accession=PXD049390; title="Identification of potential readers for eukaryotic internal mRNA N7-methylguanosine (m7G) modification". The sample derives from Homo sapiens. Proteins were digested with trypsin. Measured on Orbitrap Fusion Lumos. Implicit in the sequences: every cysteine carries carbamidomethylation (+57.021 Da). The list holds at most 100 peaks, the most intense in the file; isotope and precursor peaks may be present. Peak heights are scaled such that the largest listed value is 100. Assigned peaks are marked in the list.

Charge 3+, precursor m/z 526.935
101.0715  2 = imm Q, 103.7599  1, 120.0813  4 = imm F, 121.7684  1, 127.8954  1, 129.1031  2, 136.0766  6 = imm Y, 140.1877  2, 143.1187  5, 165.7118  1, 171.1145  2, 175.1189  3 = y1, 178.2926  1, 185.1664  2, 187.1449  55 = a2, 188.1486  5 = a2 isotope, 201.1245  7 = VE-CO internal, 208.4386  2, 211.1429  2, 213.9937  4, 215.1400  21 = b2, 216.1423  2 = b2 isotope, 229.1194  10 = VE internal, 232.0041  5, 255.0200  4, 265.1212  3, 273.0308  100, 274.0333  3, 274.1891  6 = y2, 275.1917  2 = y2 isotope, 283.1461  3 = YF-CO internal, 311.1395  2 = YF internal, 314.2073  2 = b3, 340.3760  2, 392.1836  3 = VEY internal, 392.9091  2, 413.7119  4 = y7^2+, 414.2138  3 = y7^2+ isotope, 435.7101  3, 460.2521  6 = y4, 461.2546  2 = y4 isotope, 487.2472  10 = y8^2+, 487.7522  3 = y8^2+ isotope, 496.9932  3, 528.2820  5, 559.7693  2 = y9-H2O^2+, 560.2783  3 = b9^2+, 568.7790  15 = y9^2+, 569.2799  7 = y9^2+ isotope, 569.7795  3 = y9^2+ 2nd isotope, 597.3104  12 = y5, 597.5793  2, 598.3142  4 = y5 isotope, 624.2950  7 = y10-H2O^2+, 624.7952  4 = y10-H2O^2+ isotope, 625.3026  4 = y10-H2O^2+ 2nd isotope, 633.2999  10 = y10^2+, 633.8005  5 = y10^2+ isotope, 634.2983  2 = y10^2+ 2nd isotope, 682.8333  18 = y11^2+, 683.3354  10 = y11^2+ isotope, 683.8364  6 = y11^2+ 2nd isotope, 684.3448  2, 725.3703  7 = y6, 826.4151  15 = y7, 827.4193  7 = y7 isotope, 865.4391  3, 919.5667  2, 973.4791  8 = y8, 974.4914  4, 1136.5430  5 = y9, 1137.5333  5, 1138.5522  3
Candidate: TLVEYFTQHGEVR
Match probability: 99%
Formula: C71H107N19O22
Calculated mass: 1577.7838 Da
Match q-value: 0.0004
Protein match: DNA-binding protein SMUBP-2 (IGHMBP2, P38935)
Organism: Homo sapiens
Measured neutral mass: 1577.783 Da